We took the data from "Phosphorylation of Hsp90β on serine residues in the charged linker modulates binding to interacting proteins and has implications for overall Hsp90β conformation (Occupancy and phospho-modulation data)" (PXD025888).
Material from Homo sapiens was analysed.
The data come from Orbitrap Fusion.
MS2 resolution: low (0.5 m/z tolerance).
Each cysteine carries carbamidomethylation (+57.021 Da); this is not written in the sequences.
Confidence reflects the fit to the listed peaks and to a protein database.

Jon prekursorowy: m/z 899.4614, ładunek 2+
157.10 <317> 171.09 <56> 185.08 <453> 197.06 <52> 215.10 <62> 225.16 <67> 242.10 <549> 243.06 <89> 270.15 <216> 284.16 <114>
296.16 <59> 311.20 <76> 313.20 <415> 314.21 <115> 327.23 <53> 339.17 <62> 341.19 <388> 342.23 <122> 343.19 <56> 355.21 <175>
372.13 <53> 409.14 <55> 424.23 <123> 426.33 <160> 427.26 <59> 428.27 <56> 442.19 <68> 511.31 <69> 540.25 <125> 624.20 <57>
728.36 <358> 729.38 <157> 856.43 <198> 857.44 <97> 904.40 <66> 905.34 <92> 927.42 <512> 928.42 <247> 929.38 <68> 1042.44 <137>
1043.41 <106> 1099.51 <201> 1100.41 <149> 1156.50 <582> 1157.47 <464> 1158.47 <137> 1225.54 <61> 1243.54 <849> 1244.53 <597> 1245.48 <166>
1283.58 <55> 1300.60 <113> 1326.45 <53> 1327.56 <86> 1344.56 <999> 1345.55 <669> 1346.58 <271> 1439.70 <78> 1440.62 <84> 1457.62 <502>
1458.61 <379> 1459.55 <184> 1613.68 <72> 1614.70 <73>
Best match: AIGVLTSGGDAQGMNAAVR(+10)
Probability correct: 0.99
Competing matches: none close
PTMs: a heavy SILAC label on R19; Elemental formula: C67[13C]6H126N20[15N]4O26S; Cleavages seen: 14 of 18; Measured neutral mass: 1796.908 Da; Order not shown by the fragments: A1-G3, G13-M14, V18-R19
Ion assignments: a2 at 157.10; y1 or b2 at 185.08; b3-NH3 at 225.16; b3 at 242.10; y2 at 284.16; a4 at 313.20; b4 at 341.19; y3 at 355.21; y4-NH3 at 409.14; y4 at 426.33; y4 iso1 at 427.26; y5 at 540.25; b7-H2O at 624.20; y7 at 728.36; y7 iso1 at 729.38; y8 at 856.43; y8 iso1 at 857.44; y9 at 927.42; y9 iso1 at 928.42; y10 at 1042.44; y10 iso1 at 1043.41; y11 at 1099.51; y11 iso1 at 1100.41; y12 at 1156.50; y12 iso1 at 1157.47; y13-H2O at 1225.54; y13 at 1243.54; y13 iso1 at 1244.53; y14-H2O at 1326.45; y14-NH3 at 1327.56; y14 at 1344.56; y14 iso1 at 1345.55; y15-H2O at 1439.70; y15-NH3 at 1440.62; y15 at 1457.62; y15 iso1 at 1458.61